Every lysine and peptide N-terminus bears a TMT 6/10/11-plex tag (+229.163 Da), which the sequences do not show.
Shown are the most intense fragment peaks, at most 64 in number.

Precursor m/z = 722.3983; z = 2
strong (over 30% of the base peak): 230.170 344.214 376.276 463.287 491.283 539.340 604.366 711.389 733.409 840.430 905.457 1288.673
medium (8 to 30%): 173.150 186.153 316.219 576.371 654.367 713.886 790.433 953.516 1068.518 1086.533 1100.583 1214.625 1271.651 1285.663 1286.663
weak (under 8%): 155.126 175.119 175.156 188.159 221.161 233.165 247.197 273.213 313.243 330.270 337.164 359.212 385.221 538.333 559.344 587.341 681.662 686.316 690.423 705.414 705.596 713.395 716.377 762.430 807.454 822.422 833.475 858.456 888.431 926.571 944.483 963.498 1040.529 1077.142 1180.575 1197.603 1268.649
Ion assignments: 376.276 is y1 | 539.340 is y2 | 654.367 is y3 | 711.389 is y4 | 840.430 is y5 | 953.516 is y6 | 1100.583 is y7 | 344.214 is b1 | 491.283 is b2 | 604.366 is b3 | 733.409 is b4 | 790.433 is b5 | 905.457 is b6 | 1068.518 is b7 | 822.422 is y5-H2O | 587.341 is b3-NH3 | 716.377 is b4-NH3 | 888.431 is b6-NH3 | 316.219 is a1 | 463.287 is a2 | 576.371 is a3 | 705.414 is a4 | 1040.529 is a7 | 713.395 is p-H2O++ | 713.886 is p-NH3++ | 230.170 is intact tag
Sequences that fit:
* NFIEGDYK (99%)
Molecular formula: C61[13C]8H104N12[15N]2O19
Calculated mass: 1442.7811 Da
Explained intensity: 78%
From protein: Endophilin-B1 (SH3GLB1, A0A8C0QE48)
Protein positions: 198-205
Protein's organism: Canis lupus
Measured neutral mass: 1442.782 Da

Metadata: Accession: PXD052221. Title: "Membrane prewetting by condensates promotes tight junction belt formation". The sample comes from Canis lupus familiaris. Cleavage enzyme: trypsin. Mass spectrometer used: Orbitrap Fusion Lumos.